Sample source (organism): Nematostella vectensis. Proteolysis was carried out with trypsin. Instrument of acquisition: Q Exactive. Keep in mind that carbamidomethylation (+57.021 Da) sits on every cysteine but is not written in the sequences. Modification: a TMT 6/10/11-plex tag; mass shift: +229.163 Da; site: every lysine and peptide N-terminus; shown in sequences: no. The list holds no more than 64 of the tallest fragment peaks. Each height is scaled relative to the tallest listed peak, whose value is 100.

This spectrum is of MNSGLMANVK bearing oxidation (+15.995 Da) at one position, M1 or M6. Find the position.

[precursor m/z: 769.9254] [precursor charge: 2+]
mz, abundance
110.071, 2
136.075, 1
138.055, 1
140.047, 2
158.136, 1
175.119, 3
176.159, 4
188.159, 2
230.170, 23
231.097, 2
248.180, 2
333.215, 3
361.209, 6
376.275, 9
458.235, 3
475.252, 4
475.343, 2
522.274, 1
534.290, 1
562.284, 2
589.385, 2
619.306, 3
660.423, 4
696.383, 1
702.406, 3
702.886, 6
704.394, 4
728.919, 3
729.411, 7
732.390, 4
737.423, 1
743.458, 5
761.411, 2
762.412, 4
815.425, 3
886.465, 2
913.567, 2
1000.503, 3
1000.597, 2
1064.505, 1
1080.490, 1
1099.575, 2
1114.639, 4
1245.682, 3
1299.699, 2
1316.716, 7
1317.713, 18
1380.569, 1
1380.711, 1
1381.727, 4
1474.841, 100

The site is M6, and the peptide is written MNSGLM[Oxidation]ANVK. Ion(s) b1 at 361.209, b2 at 475.252 and b5 at 732.390: match for M6, no match for M1.

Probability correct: 0.99
Matched peaks: intact tag (230.170); a1 (333.215); b1 (361.209); y1 (376.275); b2 (475.252); y2 (475.343); a3 (534.290); b3 (562.284); y3 (589.385); b4 (619.306); y4 (660.423); a5 (704.394); b5 (732.390); y5-CH4SO (743.458); p-NH3++ (761.411); b6-CH4SO (815.425); b7-CH4SO (886.465); y7-CH4SO (913.567); b8-CH4SO (1000.503); y8-CH4SO (1000.597); b8 (1064.505); b9-CH4SO (1099.575); y9-CH4SO (1114.639)